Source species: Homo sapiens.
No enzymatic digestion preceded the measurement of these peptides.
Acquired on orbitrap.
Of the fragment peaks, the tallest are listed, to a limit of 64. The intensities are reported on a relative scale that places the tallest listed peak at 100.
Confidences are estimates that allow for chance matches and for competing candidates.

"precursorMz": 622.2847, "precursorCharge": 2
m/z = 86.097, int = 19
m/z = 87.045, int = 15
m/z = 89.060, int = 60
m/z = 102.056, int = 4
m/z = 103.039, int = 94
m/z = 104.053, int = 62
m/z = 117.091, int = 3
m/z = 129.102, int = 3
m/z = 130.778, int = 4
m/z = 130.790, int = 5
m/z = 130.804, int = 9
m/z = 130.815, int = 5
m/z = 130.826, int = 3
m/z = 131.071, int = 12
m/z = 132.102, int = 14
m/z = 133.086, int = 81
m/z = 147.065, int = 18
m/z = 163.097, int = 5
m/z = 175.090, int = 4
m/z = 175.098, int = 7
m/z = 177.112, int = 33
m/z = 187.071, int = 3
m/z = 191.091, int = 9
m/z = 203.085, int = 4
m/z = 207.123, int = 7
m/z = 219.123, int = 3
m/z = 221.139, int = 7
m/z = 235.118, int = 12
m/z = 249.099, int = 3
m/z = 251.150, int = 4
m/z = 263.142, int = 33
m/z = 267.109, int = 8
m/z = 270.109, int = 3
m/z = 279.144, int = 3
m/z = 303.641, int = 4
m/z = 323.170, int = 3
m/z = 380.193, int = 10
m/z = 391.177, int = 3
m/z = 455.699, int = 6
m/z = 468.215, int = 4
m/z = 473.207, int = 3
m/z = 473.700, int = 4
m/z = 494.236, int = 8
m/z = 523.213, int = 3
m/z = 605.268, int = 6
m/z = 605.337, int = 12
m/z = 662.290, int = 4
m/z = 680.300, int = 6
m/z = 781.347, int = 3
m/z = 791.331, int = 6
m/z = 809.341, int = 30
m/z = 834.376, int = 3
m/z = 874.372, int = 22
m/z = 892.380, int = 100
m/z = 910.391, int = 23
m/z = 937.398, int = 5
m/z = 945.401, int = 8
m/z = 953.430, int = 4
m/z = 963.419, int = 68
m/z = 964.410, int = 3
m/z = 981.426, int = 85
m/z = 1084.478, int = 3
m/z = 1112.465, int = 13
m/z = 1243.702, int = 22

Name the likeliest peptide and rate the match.
EHINEGETAML
Posterior probability: 99%
Runners-up: n/a

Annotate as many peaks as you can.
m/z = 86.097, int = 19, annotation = Imm-L/I
m/z = 87.045, int = 15, annotation = ?
m/z = 89.060, int = 60, annotation = ?
m/z = 102.056, int = 4, annotation = a1
m/z = 103.039, int = 94, annotation = ?
m/z = 104.053, int = 62, annotation = Imm-M
m/z = 117.091, int = 3, annotation = ?
m/z = 129.102, int = 3, annotation = ?
m/z = 130.778, int = 4, annotation = ?
m/z = 130.790, int = 5, annotation = ?
m/z = 130.804, int = 9, annotation = ?
m/z = 130.815, int = 5, annotation = ?
m/z = 130.826, int = 3, annotation = ?
m/z = 131.071, int = 12, annotation = ?
m/z = 132.102, int = 14, annotation = y1
m/z = 133.086, int = 81, annotation = ?
m/z = 147.065, int = 18, annotation = ?
m/z = 163.097, int = 5, annotation = ?
m/z = 175.090, int = 4, annotation = internal AM-CO
m/z = 175.098, int = 7, annotation = ?
m/z = 177.112, int = 33, annotation = ?
m/z = 187.071, int = 3, annotation = internal EG
m/z = 191.091, int = 9, annotation = ?
m/z = 203.085, int = 4, annotation = internal AM
m/z = 207.123, int = 7, annotation = ?
m/z = 219.123, int = 3, annotation = ?
m/z = 221.139, int = 7, annotation = ?
m/z = 235.118, int = 12, annotation = ?
m/z = 249.099, int = 3, annotation = b2-H2O
m/z = 251.150, int = 4, annotation = internal HI
m/z = 263.142, int = 33, annotation = y2
m/z = 267.109, int = 8, annotation = b2
m/z = 270.109, int = 3, annotation = ?
m/z = 279.144, int = 3, annotation = ?
m/z = 303.641, int = 4, annotation = ?
m/z = 323.170, int = 3, annotation = ?
m/z = 380.193, int = 10, annotation = b3
m/z = 391.177, int = 3, annotation = ?
m/z = 455.699, int = 6, annotation = b8++
m/z = 468.215, int = 4, annotation = ?
m/z = 473.207, int = 3, annotation = ?
m/z = 473.700, int = 4, annotation = ?
m/z = 494.236, int = 8, annotation = b4
m/z = 523.213, int = 3, annotation = ?
m/z = 605.268, int = 6, annotation = b5-H2O
m/z = 605.337, int = 12, annotation = ?
m/z = 662.290, int = 4, annotation = b6-H2O
m/z = 680.300, int = 6, annotation = b6
m/z = 781.347, int = 3, annotation = a7
m/z = 791.331, int = 6, annotation = b7-H2O
m/z = 809.341, int = 30, annotation = b7
m/z = 834.376, int = 3, annotation = ?
m/z = 874.372, int = 22, annotation = ?
m/z = 892.380, int = 100, annotation = b8-H2O
m/z = 910.391, int = 23, annotation = b8
m/z = 937.398, int = 5, annotation = ?
m/z = 945.401, int = 8, annotation = ?
m/z = 953.430, int = 4, annotation = a9
m/z = 963.419, int = 68, annotation = b9-H2O
m/z = 964.410, int = 3, annotation = ?
m/z = 981.426, int = 85, annotation = b9
m/z = 1084.478, int = 3, annotation = a10
m/z = 1112.465, int = 13, annotation = b10
m/z = 1243.702, int = 22, annotation = ?

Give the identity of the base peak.
At m/z 892.380: b8-H2O, corresponding to the first 8 residues (EHINEGET), charge 1+ after loss of water.

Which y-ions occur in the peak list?
y1 and y2.

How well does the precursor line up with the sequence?
Expected m/z 622.2848; deviation -0.2 ppm.

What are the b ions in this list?
b2, b3, b4, b6, b7, b8, b9 and b10.